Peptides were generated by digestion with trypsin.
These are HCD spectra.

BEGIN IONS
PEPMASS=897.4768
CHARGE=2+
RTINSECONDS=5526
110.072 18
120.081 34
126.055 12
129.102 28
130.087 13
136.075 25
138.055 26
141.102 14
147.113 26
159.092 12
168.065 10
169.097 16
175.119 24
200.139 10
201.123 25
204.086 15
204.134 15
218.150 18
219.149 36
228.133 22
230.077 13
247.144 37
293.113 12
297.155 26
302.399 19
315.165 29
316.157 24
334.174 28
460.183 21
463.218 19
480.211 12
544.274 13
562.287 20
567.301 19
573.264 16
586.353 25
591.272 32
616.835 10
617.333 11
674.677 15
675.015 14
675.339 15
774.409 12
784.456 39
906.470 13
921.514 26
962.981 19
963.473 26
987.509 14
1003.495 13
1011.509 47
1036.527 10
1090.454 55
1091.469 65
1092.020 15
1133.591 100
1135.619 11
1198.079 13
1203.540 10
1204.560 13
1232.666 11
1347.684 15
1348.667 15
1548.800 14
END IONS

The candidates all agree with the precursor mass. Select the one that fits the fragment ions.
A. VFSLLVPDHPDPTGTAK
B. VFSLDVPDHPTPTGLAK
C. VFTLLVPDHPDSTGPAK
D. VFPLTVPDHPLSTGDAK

Best fit: B
Totals of matched b and y ions: 6 for A, 14 for B, 5 for C and 4 for D.

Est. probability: 99%
Peak annotations:
mz,ion
147.113,y1
218.150,y2
586.353,y6
784.456,y8
921.514,y9
1133.591,y11
567.301,y11++
1232.666,y12
616.835,y12++
1347.684,y13
774.409,y15++
247.144,b2
334.174,b3
562.287,b5
129.102,y1-H2O
130.087,y1-NH3
200.139,y2-H2O
201.123,y2-NH3
544.274,b5-H2O
219.149,a2
463.218,int FSLD
110.072,H immonium
120.081,F immonium
617.333,y12++ isotope
1348.667,y13 isotope